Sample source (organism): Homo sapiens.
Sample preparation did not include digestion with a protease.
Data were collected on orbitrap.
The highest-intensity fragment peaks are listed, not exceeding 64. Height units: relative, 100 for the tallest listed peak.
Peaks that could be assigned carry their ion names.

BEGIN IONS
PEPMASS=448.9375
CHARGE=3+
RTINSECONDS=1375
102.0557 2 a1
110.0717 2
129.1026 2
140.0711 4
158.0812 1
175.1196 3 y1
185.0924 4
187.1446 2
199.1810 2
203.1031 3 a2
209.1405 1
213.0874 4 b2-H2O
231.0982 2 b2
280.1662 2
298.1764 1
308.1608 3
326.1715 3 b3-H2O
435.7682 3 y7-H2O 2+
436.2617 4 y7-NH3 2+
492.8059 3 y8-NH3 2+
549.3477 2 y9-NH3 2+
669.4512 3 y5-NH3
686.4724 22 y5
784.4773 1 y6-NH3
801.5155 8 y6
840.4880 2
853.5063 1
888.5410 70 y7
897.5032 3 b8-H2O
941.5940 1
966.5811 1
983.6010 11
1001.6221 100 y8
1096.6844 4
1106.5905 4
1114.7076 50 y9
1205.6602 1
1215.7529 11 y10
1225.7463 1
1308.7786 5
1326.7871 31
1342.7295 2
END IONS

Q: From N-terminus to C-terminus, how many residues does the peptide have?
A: Number of residues: 11.

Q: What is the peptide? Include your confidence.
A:
- ETILSDKKRVR: 99%

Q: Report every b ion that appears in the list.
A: b2.

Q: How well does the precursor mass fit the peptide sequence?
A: The calculated m/z comes out at 448.9368, for an error of +1.6 ppm.

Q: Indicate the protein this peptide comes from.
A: CMP-N-acetylneuraminate-beta-galactosamide-alpha-2,3-sialyltransferase 4 (ST3GAL4, Q11206), residues 201 to 211.

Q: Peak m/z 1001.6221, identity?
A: The ion y8 accounts for m/z 1001.6221: the last 8 residues (LSDKKRVR), charge 1+.